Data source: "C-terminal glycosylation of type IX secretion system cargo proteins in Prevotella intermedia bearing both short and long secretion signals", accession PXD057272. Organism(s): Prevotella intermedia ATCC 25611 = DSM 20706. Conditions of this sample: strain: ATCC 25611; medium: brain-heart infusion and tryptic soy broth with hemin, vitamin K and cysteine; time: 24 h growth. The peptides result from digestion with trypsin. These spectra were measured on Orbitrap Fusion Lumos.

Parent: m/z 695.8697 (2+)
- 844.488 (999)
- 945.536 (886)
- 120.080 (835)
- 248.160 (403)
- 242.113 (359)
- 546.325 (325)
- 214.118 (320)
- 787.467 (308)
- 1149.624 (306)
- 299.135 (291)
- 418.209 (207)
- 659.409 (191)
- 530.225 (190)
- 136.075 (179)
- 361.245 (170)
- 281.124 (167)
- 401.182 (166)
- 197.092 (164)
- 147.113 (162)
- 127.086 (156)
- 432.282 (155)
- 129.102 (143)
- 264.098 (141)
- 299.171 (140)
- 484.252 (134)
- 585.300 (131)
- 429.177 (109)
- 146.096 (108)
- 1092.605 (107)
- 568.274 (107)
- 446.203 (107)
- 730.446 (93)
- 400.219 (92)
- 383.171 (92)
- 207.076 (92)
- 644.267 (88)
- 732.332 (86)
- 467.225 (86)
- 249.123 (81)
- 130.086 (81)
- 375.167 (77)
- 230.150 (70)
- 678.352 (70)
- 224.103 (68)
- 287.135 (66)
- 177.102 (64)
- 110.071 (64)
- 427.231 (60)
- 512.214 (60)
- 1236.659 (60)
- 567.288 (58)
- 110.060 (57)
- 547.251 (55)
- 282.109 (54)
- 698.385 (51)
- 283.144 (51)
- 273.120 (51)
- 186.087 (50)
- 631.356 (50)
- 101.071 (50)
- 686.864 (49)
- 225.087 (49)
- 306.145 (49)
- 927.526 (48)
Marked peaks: 844.488 y9; 945.536 y10; 120.080 immonium F; 248.160 y2; 242.113 b2; 546.325 y5; 214.118 a2; 787.467 y8; 1149.624 y12; 299.135 b3; 418.209 a4; 659.409 y6; 530.225 b5-NH3; 361.245 y3; 281.124 b3-H2O; 147.113 y1; 127.086 a1; 432.282 y4; 129.102 y1-H2O; 299.171 int. AIN; 429.177 b4-NH3; 1092.605 y11; 446.203 b4; 730.446 y7; 400.219 int. NAIT; 644.267 b7-NH3; 732.332 b8; 249.123 int. FT; 130.086 y1-NH3; 230.150 y2-H2O; 224.103 b2-H2O; 287.135 int. TGGA; 1236.659 y13; 547.251 b5; 282.109 b3-NH3; 186.087 int. NA; 101.071 immonium Q; 686.864 precursor-H2O++; 225.087 b2-NH3; 306.145 int. GFT; 927.526 y10-H2O
Leading candidate: [+26.0157]-QSGFTGGAINAITK (80%)
Measured neutral mass: 1389.725 Da